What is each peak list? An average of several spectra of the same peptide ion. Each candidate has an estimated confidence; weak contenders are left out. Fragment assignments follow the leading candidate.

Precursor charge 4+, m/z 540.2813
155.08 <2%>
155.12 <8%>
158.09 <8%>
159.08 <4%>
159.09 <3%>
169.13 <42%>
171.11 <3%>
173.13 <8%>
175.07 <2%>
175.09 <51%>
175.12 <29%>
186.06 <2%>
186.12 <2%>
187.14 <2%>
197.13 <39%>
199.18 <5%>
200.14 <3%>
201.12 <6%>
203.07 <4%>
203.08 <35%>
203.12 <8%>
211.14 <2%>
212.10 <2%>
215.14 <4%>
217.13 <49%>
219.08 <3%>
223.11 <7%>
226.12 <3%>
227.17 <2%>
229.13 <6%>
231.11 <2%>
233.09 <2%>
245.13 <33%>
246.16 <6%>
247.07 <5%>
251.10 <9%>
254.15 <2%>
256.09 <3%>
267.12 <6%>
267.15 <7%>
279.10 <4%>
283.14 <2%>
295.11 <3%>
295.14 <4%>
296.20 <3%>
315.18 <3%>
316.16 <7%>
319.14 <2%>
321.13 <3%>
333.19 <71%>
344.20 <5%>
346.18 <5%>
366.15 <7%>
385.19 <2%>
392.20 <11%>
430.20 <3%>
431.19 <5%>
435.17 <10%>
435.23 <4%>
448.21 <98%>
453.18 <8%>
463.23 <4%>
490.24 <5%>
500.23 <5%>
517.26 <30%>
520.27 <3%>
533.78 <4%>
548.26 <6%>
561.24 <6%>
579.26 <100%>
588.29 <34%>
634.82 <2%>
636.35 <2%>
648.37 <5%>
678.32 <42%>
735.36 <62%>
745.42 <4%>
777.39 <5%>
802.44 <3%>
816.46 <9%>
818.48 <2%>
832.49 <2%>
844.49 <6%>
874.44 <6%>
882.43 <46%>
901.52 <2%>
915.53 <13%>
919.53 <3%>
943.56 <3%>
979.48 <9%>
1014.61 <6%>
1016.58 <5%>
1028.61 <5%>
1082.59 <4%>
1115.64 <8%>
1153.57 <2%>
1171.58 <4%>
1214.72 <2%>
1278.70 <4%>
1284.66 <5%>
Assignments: 175.12: y1 +R, 246.16: y2 +A, 333.19: y3 +S, 448.21: y4 +D, 579.26: y5 +M, 678.32: y6 +V, 777.39: y7 +V, 874.44: y8 +P, 203.08: b2 +AM, 366.15: b3 +Y, 453.18: b4 +S, 1171.58: b10, 1284.66: b11 +I, 158.09: y1-NH3, 229.13: y2-NH3, 315.18: y3-H2O, 316.16: y3-NH3, 430.20: y4-H2O, 431.19: y4-NH3, 561.24: y5-H2O, 435.17: b4-H2O, 548.26: b5-H2O, 520.27: b9-NH3²⁺, 1153.57: b10-H2O, 175.09: a2, 159.08: int. SA, 169.13: int. PV-CO, 173.13: int. SI-CO, 175.07: int. DS-CO, 197.13: int. PV, 200.14: int. AK, 201.12: int. SI, 203.07: int. DS, 203.12: int. VM-CO, 211.14: int. IP, 219.08: int. MD-CO, 223.11: int. YS-CO, 231.11: int. VM, 233.09: int. YS-H2O, 247.07: int. MD, 251.10: int. YS, 267.12: int. MY-CO, 279.10: int. YD, 295.11: int. MY, 296.20: int. PVV
Candidates, best first: {"AMYSIAKKYDIPVVMDSAR": "99%"}
Formula: C96H156N24O28S2 | Matched intensity: 60% | Bond coverage: 12 of 18 | Species: Escherichia coli | Stretches of unproven order: A1-M2, I5-D10

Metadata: Sample origin: Escherichia coli. Peptides were fragmented with HCD.